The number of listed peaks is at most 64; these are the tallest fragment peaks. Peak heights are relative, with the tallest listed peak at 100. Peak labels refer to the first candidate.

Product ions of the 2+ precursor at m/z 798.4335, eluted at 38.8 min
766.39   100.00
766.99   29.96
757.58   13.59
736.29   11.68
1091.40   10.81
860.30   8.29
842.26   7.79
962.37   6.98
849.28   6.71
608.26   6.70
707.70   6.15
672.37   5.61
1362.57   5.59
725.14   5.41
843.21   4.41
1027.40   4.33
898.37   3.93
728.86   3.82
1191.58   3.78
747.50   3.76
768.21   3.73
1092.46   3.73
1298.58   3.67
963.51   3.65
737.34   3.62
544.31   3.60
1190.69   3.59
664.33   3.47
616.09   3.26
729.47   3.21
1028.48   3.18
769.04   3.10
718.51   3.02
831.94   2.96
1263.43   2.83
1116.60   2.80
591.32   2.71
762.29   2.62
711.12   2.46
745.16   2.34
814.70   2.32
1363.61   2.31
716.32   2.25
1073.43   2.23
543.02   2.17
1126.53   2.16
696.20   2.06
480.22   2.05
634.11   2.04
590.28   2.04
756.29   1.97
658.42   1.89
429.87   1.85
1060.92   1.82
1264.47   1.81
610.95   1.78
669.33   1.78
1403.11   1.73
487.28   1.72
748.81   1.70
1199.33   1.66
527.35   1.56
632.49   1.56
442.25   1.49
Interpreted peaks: y(4) = 480.22, y(5) +Q = 608.26, y(6) +K = 736.29, y(7) +L = 849.28, y(8) +L = 962.37, y(9) +E = 1091.40, y(10) +V = 1190.69, b(7) = 634.11, b(9) +LL = 860.30, b(11) +KQ = 1116.60, b(12) +M[Oxidation] = 1263.43, b(13) +V = 1362.57, y(5)-H2O = 590.28, y(9)-H2O = 1073.43, b(7)-H2O = 616.09, b(9)-H2O = 842.26, y(6) M+1 = 737.34, b(9)-H2O M+1 = 843.21, y(8) M+1 = 963.51, y(9) M+1 = 1092.46, b(12) M+1 = 1264.47, b(13) M+1 = 1363.61
Best match: FGGGSVELLKQM[Oxidation]VSK
Match confidence: 0.99
Precursor error: +8.5 ppm; Matched intensity: 29%; Bond coverage: 9 of 14; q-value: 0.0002; Source protein: Trifunctional enzyme subunit alpha, mitochondrial (Hadha, Q8BMS1); Location: 611-625; Observed mass: 1594.852 Da

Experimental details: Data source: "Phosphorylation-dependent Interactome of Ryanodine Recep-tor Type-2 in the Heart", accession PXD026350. Source species: Mus musculus. Sample details: material: heart ventricle lysate. Protease: trypsin. For these measurements the instrument was LTQ Orbitrap Discovery and fragmentation was done by CID. Fragment tolerance: 0.5 m/z.